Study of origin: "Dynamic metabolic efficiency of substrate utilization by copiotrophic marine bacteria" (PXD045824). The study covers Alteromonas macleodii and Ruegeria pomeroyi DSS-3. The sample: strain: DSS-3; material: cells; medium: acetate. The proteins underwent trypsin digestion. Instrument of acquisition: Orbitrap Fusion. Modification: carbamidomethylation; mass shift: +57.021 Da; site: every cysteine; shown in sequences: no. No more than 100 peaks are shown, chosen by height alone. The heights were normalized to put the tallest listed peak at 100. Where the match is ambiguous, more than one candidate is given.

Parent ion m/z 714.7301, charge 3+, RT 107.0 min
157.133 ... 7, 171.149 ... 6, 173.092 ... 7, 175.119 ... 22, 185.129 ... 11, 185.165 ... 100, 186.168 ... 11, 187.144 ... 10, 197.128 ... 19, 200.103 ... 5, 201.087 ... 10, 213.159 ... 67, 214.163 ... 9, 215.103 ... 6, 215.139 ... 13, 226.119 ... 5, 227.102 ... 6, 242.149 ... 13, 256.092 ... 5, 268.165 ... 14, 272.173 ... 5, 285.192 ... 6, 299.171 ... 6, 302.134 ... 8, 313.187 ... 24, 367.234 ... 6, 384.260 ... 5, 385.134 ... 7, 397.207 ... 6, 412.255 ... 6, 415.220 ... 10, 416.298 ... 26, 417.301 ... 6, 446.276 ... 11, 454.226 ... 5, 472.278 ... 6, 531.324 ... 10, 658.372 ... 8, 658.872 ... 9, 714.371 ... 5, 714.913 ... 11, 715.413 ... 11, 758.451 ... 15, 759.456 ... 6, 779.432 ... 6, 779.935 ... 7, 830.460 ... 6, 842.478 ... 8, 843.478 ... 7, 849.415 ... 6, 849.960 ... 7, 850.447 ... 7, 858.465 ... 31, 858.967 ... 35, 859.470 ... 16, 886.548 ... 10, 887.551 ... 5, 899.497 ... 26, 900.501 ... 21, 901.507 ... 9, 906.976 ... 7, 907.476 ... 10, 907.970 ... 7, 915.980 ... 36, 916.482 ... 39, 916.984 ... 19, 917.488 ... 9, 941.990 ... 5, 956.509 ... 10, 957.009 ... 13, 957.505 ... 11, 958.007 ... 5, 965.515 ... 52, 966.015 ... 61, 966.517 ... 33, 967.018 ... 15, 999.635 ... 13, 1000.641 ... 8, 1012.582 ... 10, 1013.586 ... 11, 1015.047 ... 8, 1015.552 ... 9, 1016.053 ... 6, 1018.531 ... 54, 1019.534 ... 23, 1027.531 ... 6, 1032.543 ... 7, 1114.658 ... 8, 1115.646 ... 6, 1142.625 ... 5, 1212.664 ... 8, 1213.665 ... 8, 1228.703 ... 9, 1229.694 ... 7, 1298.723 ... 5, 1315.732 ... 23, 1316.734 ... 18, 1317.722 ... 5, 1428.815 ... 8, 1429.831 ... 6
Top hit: IVVDGTELSNDLKNIDKIR
Estimated probability: 0.99
PTMs: none
Elemental formula: C92H160N26O32
Precursor mass error: -0.3 ppm
Backbone bonds with an ion: 15 of 18
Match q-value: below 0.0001
Precursor neutral mass: 2141.168 Da
Fragment ions: 175.119: y(1); 185.165: a(2); 186.168: a(2) iso1; 213.159: b(2); 214.163: b(2) iso1; 215.103: int(VD); 416.298: y(3); 417.301: y(3) iso1; 531.324: y(4); 658.372: y(11) 2+; 658.872: y(11) 2+ iso1; 758.451: y(6); 759.456: y(6) iso1; 779.432: y(13) 2+; 779.935: y(13) 2+ iso1; 849.960: y(15)-NH3 2+; 858.465: y(15) 2+; 858.967: y(15) 2+ iso1; 859.470: y(15) 2+ iso2; 886.548: y(7); 887.551: y(7) iso1; 906.976: y(16)-H2O 2+; 907.476: y(16)-H2O 2+ iso1; 907.970: y(16)-H2O 2+ iso2; 915.980: y(16) 2+; 916.482: y(16) 2+ iso1; 916.984: y(16) 2+ iso2; 917.488: y(16) 2+ iso3; 956.509: y(17)-H2O 2+; 957.009: y(17)-NH3 2+; 957.505: y(17)-NH3 2+ iso1; 958.007: y(17)-NH3 2+ iso2; 965.515: y(17) 2+; 966.015: y(17) 2+ iso1; 966.517: y(17) 2+ iso2; 967.018: y(17) 2+ iso3; 999.635: y(8); 1000.641: y(8) iso1; 1015.047: y(18) 2+; 1015.552: y(18) 2+ iso1; 1016.053: y(18) 2+ iso2; 1114.658: y(9); 1228.703: y(10); 1315.732: y(11); 1316.734: y(11) iso1; 1428.815: y(12)